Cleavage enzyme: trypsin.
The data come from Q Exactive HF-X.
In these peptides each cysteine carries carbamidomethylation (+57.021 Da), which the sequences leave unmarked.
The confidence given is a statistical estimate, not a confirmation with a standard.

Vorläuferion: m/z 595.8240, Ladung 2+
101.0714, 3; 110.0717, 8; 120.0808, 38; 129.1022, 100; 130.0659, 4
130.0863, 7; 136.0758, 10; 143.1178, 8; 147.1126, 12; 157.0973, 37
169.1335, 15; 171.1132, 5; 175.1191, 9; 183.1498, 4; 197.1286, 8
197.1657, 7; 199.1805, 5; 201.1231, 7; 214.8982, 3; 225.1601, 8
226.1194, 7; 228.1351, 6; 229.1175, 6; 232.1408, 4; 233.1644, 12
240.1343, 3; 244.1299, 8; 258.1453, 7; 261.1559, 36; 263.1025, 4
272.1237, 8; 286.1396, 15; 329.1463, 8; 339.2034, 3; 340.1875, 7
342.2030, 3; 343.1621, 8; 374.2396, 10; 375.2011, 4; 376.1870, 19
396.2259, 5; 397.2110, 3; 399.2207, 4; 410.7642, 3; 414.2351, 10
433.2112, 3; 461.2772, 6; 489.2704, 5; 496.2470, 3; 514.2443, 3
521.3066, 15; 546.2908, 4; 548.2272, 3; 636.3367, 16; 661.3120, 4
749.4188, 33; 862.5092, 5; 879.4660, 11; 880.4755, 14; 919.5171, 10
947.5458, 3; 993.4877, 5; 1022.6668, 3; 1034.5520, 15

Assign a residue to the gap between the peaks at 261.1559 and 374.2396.
Between the peaks lies a gap of 113.0837, matching leucine or isoleucine (L/I), for which the residue mass is 113.0841.

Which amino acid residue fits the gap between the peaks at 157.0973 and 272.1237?
gap=115.0264; residue=aspartate (D); residue mass=115.0269

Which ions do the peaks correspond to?
  147.1126 y1 +K
  261.1559 y2 +N
  374.2396 y3 +I
  521.3066 y4 +F
  636.3367 y5 +D
  749.4188 y6 +I
  862.5092 y7 +I
  919.5171 y8 +G
  1034.5520 y9 +D
  157.0973 b2 +GV
  272.1237 b3 +D
  329.1463 b4 +G
  130.0863 y1-NH3
  129.1022 a2
  244.1299 a3
  143.1178 internal-GI-CO
  171.1132 internal-GI
  201.1231 internal-ID-CO
  228.1351 internal-IN
  229.1175 internal-ID
  263.1025 internal-DF
  286.1396 internal-DGI
  342.2030 internal-IID
  375.2011 internal-FIN
  376.1870 internal-IDF
  399.2207 internal-DGII
  489.2704 internal-IIDF
  120.0808 immonium F

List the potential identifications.
GVDGIIDFINK
Probability correct: 0.99

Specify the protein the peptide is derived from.
Triosephosphate isomerase (DPMN_130330, A0A9D4H4Y6, Dreissena polymorpha), residues 21 to 31.